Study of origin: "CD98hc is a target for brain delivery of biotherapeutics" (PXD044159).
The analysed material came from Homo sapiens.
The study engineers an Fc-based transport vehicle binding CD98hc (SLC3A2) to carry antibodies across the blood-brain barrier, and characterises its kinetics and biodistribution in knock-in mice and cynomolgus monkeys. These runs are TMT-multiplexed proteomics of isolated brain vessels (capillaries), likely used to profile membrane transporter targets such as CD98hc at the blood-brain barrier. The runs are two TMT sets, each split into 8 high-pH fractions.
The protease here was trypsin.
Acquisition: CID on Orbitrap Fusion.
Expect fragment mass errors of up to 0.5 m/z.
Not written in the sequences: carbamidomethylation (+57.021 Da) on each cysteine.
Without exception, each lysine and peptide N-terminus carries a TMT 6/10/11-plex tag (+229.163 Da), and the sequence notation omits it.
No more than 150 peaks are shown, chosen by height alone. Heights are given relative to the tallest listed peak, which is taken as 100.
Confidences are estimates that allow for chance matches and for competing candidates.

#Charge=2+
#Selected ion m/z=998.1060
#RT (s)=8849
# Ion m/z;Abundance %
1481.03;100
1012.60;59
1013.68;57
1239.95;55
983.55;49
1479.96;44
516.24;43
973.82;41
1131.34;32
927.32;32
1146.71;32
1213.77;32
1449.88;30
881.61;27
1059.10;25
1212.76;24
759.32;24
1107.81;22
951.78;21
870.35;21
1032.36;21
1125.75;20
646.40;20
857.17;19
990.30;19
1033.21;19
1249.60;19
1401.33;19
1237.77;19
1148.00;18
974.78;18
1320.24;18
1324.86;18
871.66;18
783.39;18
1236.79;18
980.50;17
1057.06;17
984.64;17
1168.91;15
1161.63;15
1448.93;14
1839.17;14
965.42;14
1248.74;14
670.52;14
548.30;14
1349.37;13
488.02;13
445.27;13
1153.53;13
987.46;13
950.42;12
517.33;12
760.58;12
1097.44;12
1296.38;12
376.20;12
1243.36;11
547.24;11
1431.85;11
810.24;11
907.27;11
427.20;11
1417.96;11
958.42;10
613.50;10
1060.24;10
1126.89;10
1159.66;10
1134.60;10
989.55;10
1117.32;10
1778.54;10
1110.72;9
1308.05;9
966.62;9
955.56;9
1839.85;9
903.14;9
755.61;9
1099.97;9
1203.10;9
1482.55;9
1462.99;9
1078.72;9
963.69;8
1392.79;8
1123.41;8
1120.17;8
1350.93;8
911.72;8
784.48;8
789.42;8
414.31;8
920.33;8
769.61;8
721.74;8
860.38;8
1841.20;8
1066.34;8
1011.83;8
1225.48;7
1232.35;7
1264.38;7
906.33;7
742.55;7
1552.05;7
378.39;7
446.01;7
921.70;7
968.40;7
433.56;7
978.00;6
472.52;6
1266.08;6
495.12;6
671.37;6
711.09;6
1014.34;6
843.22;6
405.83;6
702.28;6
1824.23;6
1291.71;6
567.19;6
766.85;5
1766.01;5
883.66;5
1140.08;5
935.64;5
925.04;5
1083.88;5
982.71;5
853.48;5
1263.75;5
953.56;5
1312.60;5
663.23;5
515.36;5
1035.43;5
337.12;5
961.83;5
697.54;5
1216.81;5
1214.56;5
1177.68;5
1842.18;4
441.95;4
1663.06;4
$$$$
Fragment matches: 1012.60: y8+, 983.55: b8+, 1479.96: y13+, 516.24: b3+, 1212.76: y10+, 870.35: b7+, 1125.75: y9+, 646.40: y4+, 783.39: b6+, 1236.79: b11+, 984.64: b8+ isotope, 1448.93: b13+, 445.27: b2+, 517.33: b3+ isotope, 376.20: y1+, 547.24: y3+, 1431.85: b13-NH3+, 427.20: b2-H2O+, 1126.89: y9+ isotope, 955.56: a8+, 784.48: b6+ isotope, 853.48: b7-NH3+
Leading candidate: SQAPGISLPGVLVGNK
Conf.: firm
Explained intensity: 22%
Bonds covered: 9 of 15
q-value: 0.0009
Neutral mass: 1994.197 Da